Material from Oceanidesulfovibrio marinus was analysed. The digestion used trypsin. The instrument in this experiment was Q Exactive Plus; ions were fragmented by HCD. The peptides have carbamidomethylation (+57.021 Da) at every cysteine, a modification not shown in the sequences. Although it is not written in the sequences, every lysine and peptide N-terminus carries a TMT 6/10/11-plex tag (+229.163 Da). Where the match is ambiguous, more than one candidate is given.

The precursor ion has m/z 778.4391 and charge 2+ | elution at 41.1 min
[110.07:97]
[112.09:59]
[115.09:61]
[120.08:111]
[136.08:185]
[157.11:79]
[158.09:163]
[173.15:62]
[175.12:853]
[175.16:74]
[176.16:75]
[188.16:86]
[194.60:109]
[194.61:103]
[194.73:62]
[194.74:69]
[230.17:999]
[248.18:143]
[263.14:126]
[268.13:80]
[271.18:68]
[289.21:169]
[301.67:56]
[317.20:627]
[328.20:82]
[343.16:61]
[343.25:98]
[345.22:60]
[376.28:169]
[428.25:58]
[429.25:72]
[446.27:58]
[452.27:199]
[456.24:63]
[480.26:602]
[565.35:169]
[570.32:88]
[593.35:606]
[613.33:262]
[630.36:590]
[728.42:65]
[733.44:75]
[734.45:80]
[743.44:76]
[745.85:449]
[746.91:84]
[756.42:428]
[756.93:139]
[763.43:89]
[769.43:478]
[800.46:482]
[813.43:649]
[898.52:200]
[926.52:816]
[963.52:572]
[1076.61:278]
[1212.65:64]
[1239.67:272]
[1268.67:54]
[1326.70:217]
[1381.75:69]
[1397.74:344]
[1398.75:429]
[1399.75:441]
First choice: SYLYGIPSTGLR (firm)
Modified residues: only the fixed ones; Precursor error: +1.8 ppm; Backbone bonds with an ion: 10 of 11; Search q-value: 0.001; Order not fixed by the main ion series: P7-S8
Peak labels: 112.09 = Imm-R-NH3; 136.08 = Imm-Y; 157.11 = y1-H2O+; 158.09 = y1-NH3+; 175.12 = y1+; 230.17 = cleaved tag; 271.18 = y2-NH3+; 289.21 = a1+; 317.20 = b1+; 328.20 = y3-NH3+; 343.16 = int PSTG; 345.22 = y3+; 429.25 = y4-NH3+; 446.27 = y4+; 452.27 = a2+; 456.24 = int PSTGL; 480.26 = b2+; 565.35 = a3+; 593.35 = b3+; 613.33 = y6-NH3+; 630.36 = y6+; 728.42 = a4+; 743.44 = y7+; 756.42 = b4+; 769.43 = p-H2O++; 800.46 = y8+; 813.43 = b5+; 898.52 = a6+; 926.52 = b6+; 963.52 = y9+; 1076.61 = y10+; 1239.67 = y11+; 1268.67 = b10+; 1381.75 = b11+